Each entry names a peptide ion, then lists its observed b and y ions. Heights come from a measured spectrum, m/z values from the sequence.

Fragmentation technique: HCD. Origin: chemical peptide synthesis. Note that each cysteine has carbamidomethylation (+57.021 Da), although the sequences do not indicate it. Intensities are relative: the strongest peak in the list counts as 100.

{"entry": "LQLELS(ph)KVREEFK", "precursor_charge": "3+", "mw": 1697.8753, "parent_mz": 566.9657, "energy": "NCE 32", "msms": [[147.1128, 21, "y1"], [242.1499, 100, "b2"], [294.1812, 41, "y2"], [355.2340, 9, "b3"], [404.2216, 2, "y6^2+"], [423.2238, 4, "y3"], [468.2691, 6, "y7^2+"], [484.2766, 3, "b4"], [551.7682, 4, "y8^2+"], [552.2664, 5, "y4"], [608.3103, 4, "y9^2+"], [672.8316, 7, "y10^2+"], [703.3580, 2, "b11^2+"], [708.3675, 9, "y5"], [729.3736, 62, "y11^2+"], [776.8922, 2, "b12^2+"], [793.4029, 5, "y12^2+"], [807.4359, 10, "y6"], [935.5309, 4, "y7"]]}

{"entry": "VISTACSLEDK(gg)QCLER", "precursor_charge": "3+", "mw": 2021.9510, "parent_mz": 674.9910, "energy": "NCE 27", "msms": [[175.1190, 9, "y1"], [213.1598, 32, "b2"], [300.1918, 5, "b3"], [304.1616, 10, "y2"], [577.2762, 15, "y4"], [596.2748, 5, "y8^2+"], [652.8168, 6, "y9^2+"], [696.3328, 7, "y10^2+"], [705.3348, 14, "y5"], [776.3481, 19, "y11^2+"], [811.8667, 15, "y12^2+"], [862.3906, 15, "y13^2+"], [905.9066, 100, "y14^2+"], [947.4727, 13, "y6"], [962.4486, 10, "y15^2+"], [1062.4996, 21, "y7"], [1191.5422, 20, "y8"], [1304.6263, 9, "y9"], [1391.6583, 11, "y10"]]}

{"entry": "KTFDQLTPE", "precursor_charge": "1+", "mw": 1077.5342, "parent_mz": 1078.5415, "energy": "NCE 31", "msms": [[245.1132, 16, "y2"], [346.1609, 8, "y3"], [492.2453, 26, "b4"], [620.3038, 13, "b5"], [733.3879, 50, "b6"], [834.4356, 100, "b7"]]}

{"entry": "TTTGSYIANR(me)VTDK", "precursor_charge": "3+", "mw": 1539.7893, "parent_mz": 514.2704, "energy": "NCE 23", "msms": [[147.1128, 1, "y1"], [203.1026, 14, "b2"], [465.7720, 1, "y8^2+"], [547.3036, 2, "y9^2+"], [590.8196, 5, "y10^2+"], [619.3304, 21, "y11^2+"], [669.8542, 100, "y12^2+"], [720.3781, 10, "y13^2+"], [817.4526, 1, "y7"]]}

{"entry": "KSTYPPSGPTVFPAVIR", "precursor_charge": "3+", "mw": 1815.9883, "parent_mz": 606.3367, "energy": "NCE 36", "msms": [[175.1190, 13, "y1"], [216.1343, 1, "b2"], [278.1843, 26, "y5^2+"], [288.2030, 4, "y2"], [351.7185, 3, "y6^2+"], [387.2714, 5, "y3"], [458.2322, 1, "b9^2+"], [458.3085, 17, "y4"], [480.2453, 15, "b4"], [508.7560, 1, "b10^2+"], [555.3613, 100, "y5"], [577.2980, 5, "b5"], [669.3824, 5, "y13^2+"], [702.4297, 44, "y6"], [761.3828, 4, "b7"], [801.4981, 13, "y7"], [818.4043, 12, "b8"], [902.5458, 11, "y8"], [1016.5048, 9, "b10"], [1115.5731, 7, "b11"], [1143.6521, 3, "y11"]]}

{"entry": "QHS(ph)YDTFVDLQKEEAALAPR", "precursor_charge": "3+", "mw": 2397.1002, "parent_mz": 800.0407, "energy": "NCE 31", "msms": [[175.1190, 16, "y1"], [266.1248, 11, "b2"], [272.1717, 18, "y2"], [343.2088, 17, "y3"], [456.2929, 17, "y4"], [492.7773, 28, "y9^2+"], [527.3300, 24, "y5"], [556.8066, 6, "y10^2+"], [598.3671, 34, "y6"], [613.3486, 25, "y11^2+"], [670.8621, 14, "y12^2+"], [720.3963, 13, "y13^2+"], [727.4097, 50, "y7"], [844.4543, 26, "y15^2+"], [856.4523, 100, "y8"], [901.9678, 22, "y16^2+"], [983.4995, 21, "y17^2+"], [984.5472, 63, "y9"], [1058.3979, 8, "b8"], [1066.9987, 9, "y18^2+"], [1112.6058, 21, "y10"], [1225.6899, 8, "y11"], [1340.7168, 12, "y12"]]}

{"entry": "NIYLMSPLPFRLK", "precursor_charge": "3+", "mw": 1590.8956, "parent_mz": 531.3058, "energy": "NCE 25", "msms": [[228.1343, 14, "b2"], [260.1969, 1, "y2"], [330.7132, 4, "y5^2+"], [391.1976, 4, "b3"], [435.7816, 5, "y7^2+"], [479.2976, 6, "y8^2+"], [504.2816, 2, "b4"], [544.8179, 13, "y9^2+"], [601.3599, 19, "y10^2+"], [660.4191, 17, "y5"], [682.8916, 100, "y11^2+"], [722.3542, 2, "b6"], [739.4336, 2, "y12^2+"], [870.5560, 9, "y7"], [957.5880, 5, "y8"], [1088.6285, 4, "y9"]]}

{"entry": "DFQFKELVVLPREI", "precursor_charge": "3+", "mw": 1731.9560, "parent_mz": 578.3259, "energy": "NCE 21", "msms": [[257.6528, 7, "y4^2+"], [263.1026, 3, "b2"], [314.1949, 9, "y5^2+"], [363.7291, 7, "y6^2+"], [391.1612, 2, "b3"], [413.2633, 3, "y7^2+"], [454.7292, 8, "b7^2+"], [504.2635, 23, "b8^2+"], [514.2984, 100, "y4"], [538.2296, 2, "b4"], [553.7977, 25, "b9^2+"], [610.3397, 7, "b10^2+"], [627.3824, 30, "y5"], [671.9083, 5, "y11^2+"], [726.4509, 40, "y6"], [735.9376, 9, "y12^2+"], [795.3672, 6, "b6"], [825.5193, 4, "y7"], [908.4512, 19, "b7"], [1007.5197, 25, "b8"], [1106.5880, 18, "b9"]]}